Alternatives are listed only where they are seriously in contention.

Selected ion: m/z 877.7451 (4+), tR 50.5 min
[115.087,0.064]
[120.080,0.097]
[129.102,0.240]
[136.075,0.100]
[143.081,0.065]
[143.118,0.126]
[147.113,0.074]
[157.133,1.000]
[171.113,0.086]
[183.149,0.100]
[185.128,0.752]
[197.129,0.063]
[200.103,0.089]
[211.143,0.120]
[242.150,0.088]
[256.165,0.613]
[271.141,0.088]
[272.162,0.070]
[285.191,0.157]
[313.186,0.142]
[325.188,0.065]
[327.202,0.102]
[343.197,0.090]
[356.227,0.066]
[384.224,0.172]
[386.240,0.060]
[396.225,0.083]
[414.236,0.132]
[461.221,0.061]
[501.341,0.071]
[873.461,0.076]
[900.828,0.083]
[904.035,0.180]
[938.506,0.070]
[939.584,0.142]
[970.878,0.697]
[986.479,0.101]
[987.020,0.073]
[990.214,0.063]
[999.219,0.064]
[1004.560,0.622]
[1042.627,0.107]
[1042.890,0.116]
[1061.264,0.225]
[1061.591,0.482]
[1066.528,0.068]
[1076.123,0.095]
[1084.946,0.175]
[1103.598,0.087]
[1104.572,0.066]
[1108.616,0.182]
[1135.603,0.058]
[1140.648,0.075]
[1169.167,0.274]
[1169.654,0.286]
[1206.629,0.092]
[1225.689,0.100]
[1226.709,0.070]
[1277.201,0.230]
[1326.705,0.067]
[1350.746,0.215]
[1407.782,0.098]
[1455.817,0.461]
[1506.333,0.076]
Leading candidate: AIAAGITPIFCIGETKDERLGGILEPVLEIQLK
ID confidence: 0.50
Alternatives: AIAAGITPIFCIGETKDERLGGILEPVLEIQIK 0.50
Peak labels for the first candidate:
  147.113 y1+
  501.341 y4+
  939.584 y8+
  904.035 y16++
  1076.123 y19++
  1140.648 y20++
  1169.167 y21++
  1225.689 y22++
  1277.201 y23++
  1350.746 y24++
  900.828 y24+++
  938.506 y25+++
  1455.817 y26++
  970.878 y26+++
  1506.333 y27++
  1004.560 y27+++
  1061.264 y29+++
  1084.946 y30+++
  1108.616 y31+++
  185.128 b2+
  256.165 b3+
  327.202 b4+
  384.224 b5+
  129.102 y1-H2O+
  157.133 a2+
  356.227 a5+
  115.087 AA-CO internal
  143.081 AA internal
  143.118 GI-CO internal
  171.113 GI internal
  183.149 PI-CO internal
  197.129 PV internal
  200.103 AAG internal
  211.143 PI internal
  242.150 IQ internal
  272.162 GIT internal
  313.186 IAAG internal
  343.197 AGIT internal
  461.221 PIFC internal
  120.080 imm. F
  1061.591 y29+++ M+1

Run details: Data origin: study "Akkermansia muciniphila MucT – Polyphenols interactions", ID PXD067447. Sample source (organism): Akkermansia muciniphila ATCC BAA-835. Conditions of this sample: strain: MucT (ATCC BAA-835); material: cells; medium: basal medium; treatment: vehicle control; time: 21 h. Cleaved with trypsin. Instrument = Orbitrap Exploris 480; fragmentation = HCD.